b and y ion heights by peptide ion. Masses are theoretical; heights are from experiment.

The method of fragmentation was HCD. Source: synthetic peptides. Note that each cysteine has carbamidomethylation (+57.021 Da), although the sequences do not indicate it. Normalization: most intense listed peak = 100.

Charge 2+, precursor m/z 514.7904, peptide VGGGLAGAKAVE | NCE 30
BEGIN PEAKS
645.357: 100 [y7]
574.320: 63 [y6]
929.505: 57 [y11]
782.452: 53 [b10]
148.060: 44 [y1]
157.097: 33 [b2]
872.484: 27 [y10]
271.140: 26 [b4]
881.520: 20 [b11]
214.119: 19 [b3]
758.441: 17 [y8]
384.224: 16 [b5]
247.129: 14 [y2]
391.730: 13 [b10^2+]
446.261: 13 [y4]
455.261: 10 [b6]
815.462: 10 [y9]
517.298: 7 [y5]
583.320: 6 [b8]
END PEAKS

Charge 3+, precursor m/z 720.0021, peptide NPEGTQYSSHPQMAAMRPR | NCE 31
BEGIN PEAKS
909.430: 100 [y16^2+]
766.366: 60 [y13^2+]
684.835: 48 [y12^2+]
529.273: 44 [y9^2+]
973.952: 34 [y17^2+]
830.396: 33 [y14^2+]
880.920: 24 [y15^2+]
212.103: 21 [b2]
641.319: 16 [y11^2+]
341.146: 13 [b3]
597.803: 11 [y10^2+]
1057.539: 10 [y9]
272.172: 6 [y2]
398.167: 4 [b4]
175.119: 3 [y1]
499.215: 3 [b5]
701.388: 3 [y6]
832.428: 3 [y7]
1022.478: 3 [y18^2+]
416.718: 2 [y7^2+]
480.747: 2 [y8^2+]
627.273: 2 [b6]
960.487: 2 [y8]
559.313: 1 [y4]
630.350: 1 [y5]
790.337: 1 [b7]
END PEAKS

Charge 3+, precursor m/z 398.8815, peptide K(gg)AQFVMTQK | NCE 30
BEGIN PEAKS
507.260: 100 [y4]
589.309: 61 [b4]
442.241: 56 [b3]
376.219: 52 [y3]
314.182: 37 [b2]
606.328: 32 [y5]
753.396: 27 [y6]
275.171: 19 [y2]
147.113: 17 [y1]
688.378: 8 [b5]
254.133: 4 [y4^2+]
221.624: 3 [b3^2+]
157.595: 1 [b2^2+]
303.668: 1 [y5^2+]
END PEAKS

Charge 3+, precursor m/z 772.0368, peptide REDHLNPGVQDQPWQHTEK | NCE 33
BEGIN PEAKS
765.364: 100 [b6]
383.186: 68 [b6^2+]
925.453: 65 [y7]
460.223: 63 [b8^2+]
401.178: 32 [b3]
514.262: 30 [y4]
538.237: 27 [b4]
651.321: 27 [b5]
631.300: 23 [b11^2+]
1018.506: 20 [b9]
1168.538: 18 [y9]
377.203: 14 [y3]
463.230: 14 [y7^2+]
509.757: 14 [b9^2+]
775.373: 13 [y13^2+]
1261.592: 13 [b11]
642.321: 12 [y5]
431.712: 11 [b7^2+]
695.329: 11 [b12^2+]
828.400: 11 [y6]
1296.597: 11 [y10]
919.438: 10 [b8]
326.164: 9 [b5^2+]
269.622: 8 [b4^2+]
147.113: 7 [y1]
1146.565: 4 [b10]
573.786: 3 [b10^2+]
1053.511: 3 [y8]
1389.651: 3 [b12]
276.155: 2 [y2]
END PEAKS

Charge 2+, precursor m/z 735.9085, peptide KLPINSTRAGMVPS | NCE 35
BEGIN PEAKS
203.103: 100 [y2]
1229.631: 73 [y12]
1019.494: 36 [y10]
242.186: 12 [b2]
1132.578: 12 [y11]
905.451: 11 [y9]
1038.605: 5 [b10]
1268.714: 5 [b12]
519.806: 4 [b10^2+]
818.419: 4 [y8]
1169.646: 4 [b11]
1342.715: 4 [y13]
302.171: 3 [y3]
585.327: 3 [b11^2+]
634.861: 2 [b12^2+]
683.387: 2 [b13^2+]
END PEAKS

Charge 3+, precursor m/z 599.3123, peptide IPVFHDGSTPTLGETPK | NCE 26
BEGIN PEAKS
421.735: 100 [y8^2+]
841.923: 76 [y16^2+]
531.277: 38 [y5]
644.361: 27 [y6]
954.468: 25 [b9]
745.409: 20 [y7]
793.396: 20 [y15^2+]
244.166: 13 [y2]
211.144: 9 [b2]
743.862: 9 [y14^2+]
147.113: 7 [y1]
477.738: 7 [b9^2+]
576.788: 7 [b11^2+]
670.328: 7 [y13^2+]
472.258: 6 [y9^2+]
853.420: 6 [b8]
345.213: 5 [y3]
383.698: 4 [b7^2+]
427.214: 4 [b8^2+]
766.388: 4 [b7]
1087.563: 4 [y11]
1152.568: 4 [b11]
474.256: 3 [y4]
1202.590: 3 [y12]
END PEAKS

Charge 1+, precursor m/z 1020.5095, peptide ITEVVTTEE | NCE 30
BEGIN PEAKS
443.250: 100 [b4]
344.182: 82 [b3]
542.318: 29 [b5]
215.139: 24 [b2]
378.151: 16 [y3]
479.198: 13 [y4]
277.103: 11 [y2]
643.366: 7 [b6]
578.267: 6 [y5]
END PEAKS